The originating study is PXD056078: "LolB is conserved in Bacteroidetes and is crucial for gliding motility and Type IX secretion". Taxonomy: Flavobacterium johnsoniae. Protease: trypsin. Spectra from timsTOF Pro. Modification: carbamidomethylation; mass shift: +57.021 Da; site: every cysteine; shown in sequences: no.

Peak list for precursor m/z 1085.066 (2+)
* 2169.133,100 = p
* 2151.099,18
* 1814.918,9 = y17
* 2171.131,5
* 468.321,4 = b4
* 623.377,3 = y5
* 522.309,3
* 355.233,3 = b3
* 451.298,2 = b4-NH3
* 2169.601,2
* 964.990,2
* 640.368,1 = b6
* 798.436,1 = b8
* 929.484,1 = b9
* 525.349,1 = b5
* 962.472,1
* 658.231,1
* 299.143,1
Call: QLILGN[+0.9840]GTMQTTMGVTYLVK (90%)
Modifications: deamidation on N6 | Monoisotopic mass: 2168.1221 Da | Explained intensity: 79% | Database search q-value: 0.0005 | Measured neutral mass: 2168.117 Da